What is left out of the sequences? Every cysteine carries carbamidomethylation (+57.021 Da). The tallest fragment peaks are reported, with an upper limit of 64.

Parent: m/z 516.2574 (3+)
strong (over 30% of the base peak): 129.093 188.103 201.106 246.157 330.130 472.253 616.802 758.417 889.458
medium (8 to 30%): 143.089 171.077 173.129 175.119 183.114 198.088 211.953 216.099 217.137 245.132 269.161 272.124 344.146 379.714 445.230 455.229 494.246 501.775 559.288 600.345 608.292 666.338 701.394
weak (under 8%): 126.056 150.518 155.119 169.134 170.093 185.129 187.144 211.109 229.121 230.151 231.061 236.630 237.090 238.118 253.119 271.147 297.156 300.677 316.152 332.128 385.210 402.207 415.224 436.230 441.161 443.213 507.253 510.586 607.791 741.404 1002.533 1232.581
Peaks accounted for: {"y1": 175.12, "y2": 246.16, "y3^2": 188.10, "y4": 472.25, "y4^2": 236.63, "y5": 600.35, "y5^2": 300.68, "y6": 701.39, "y7": 758.42, "y7^2": 379.71, "y8": 889.46, "y8^2": 445.23, "y9": 1002.53, "y9^2": 501.78, "y10^2": 559.29, "y11^2": 616.80, "y12^2": 666.34, "b2": 216.10, "y4-NH3": 455.23, "y8-H2O^2": 436.23, "y11-H2O^2": 607.79, "y11-NH3^2": 608.29, "b2-H2O": 198.09, "b3-H2O": 297.16, "p-NH3^3": 510.59, "internal LM-CO": 217.14, "internal TK": 230.15, "internal DD": 231.06, "internal LM": 245.13, "internal TVD": 316.15, "internal VDD": 330.13, "internal DDL": 344.15, "internal VDDL": 443.21}
Call: NTVDDLMGTKPEAR [0.99]
Theoretical neutral mass: 1545.7457 Da
Share of listed intensity explained: 69%
Cleavages seen: 12 of 13
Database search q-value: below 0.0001
Protein match: DNA topoisomerase 4 subunit B (parE, Q577Z0)
Protein's organism: Brucella abortus
Neutral mass: 1545.750 Da

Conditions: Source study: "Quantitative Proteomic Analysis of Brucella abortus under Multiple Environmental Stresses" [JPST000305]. In terms of species, the sample is from Brucella abortus. Recorded for this sample: strain: 104-M; material: cells. The sample was digested using trypsin. Acquisition was done on Q Exactive.